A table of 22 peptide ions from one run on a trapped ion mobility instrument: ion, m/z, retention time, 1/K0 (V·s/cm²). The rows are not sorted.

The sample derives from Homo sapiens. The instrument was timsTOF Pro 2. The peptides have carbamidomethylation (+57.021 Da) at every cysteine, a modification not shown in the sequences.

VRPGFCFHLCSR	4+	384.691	52.1	0.750
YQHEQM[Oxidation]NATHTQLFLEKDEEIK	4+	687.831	47.1	0.973
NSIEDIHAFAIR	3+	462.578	63.6	0.852
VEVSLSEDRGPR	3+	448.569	39.5	0.823
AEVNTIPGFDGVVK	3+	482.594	70.0	0.824
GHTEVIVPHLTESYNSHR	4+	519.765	46.1	0.829
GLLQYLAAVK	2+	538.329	83.4	0.899
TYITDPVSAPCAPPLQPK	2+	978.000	70.6	1.164
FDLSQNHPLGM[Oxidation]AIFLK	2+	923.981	77.2	1.151
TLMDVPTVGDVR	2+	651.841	68.4	0.967
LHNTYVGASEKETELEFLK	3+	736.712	60.6	0.954
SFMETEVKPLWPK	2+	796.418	70.9	1.110
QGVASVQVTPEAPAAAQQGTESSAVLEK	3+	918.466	64.6	1.167
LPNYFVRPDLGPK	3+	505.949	66.0	0.876
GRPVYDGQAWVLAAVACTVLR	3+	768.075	99.6	0.936
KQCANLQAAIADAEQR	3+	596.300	53.7	0.921
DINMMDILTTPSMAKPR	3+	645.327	85.9	0.926
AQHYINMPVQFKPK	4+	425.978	54.8	0.779
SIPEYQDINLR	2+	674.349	62.1	0.994
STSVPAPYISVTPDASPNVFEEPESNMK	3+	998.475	85.2	1.054
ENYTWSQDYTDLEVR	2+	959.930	72.8	1.152
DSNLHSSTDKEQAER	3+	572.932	29.0	0.835